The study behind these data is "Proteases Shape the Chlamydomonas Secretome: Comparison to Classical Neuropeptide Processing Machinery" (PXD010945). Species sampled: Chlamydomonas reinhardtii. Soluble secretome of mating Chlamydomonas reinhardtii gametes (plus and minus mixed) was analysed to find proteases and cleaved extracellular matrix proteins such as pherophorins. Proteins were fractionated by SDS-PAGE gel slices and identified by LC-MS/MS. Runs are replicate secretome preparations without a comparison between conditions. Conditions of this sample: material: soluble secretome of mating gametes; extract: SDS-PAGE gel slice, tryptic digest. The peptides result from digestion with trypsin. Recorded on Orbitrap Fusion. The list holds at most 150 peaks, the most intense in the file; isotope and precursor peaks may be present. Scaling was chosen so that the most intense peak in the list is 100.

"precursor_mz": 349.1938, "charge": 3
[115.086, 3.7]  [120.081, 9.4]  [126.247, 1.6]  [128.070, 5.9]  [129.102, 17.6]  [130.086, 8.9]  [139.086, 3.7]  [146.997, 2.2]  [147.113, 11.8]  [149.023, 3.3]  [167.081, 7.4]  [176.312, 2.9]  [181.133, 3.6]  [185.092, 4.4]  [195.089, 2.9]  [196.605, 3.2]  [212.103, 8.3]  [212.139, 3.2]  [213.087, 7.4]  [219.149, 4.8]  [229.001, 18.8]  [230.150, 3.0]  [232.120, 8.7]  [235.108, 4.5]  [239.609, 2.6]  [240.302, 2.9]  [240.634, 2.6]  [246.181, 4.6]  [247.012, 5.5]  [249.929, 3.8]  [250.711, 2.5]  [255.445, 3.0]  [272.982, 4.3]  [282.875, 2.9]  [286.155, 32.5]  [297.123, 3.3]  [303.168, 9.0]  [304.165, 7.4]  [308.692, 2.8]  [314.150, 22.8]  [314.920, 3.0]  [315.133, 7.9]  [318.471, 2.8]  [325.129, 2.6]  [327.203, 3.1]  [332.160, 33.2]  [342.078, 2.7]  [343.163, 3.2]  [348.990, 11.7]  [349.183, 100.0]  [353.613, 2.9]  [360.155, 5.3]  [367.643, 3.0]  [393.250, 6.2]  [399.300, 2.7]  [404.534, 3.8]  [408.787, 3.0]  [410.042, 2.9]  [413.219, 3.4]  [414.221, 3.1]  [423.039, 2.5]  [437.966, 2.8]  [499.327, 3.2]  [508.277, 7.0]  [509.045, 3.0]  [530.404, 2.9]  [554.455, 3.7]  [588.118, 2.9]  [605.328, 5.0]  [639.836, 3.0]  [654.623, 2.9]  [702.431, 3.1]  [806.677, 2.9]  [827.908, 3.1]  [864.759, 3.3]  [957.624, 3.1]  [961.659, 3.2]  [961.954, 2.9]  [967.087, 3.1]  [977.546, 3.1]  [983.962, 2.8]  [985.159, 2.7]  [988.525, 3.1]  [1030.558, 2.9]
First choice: KTPNPDFVK
Confidence: almost certain, 99%
Elemental formula: C48H76N12O14 | Error: -0.8 ppm | Share of listed intensity explained: 16% | Backbone bonds with an ion: 7 of 8 | From protein: Uncharacterized protein (CHLRE_13g573250v5, A8HSU1) | Residues: 119-127 | Taxon: Chlamydomonas reinhardtii | Order taken from the database: K1-T2
Peak identities: 147.113 y(1) +K | 246.181 y(2) +V | 393.250 y(3) +F | 508.277 y(4) +D | 605.328 y(5) +P | 303.168 y(5)++ | 230.150 b(2) +KT | 327.203 b(3) +P | 129.102 y(1)-H2O | 130.086 y(1)-NH3 | 212.139 b(2)-H2O | 120.081 imm F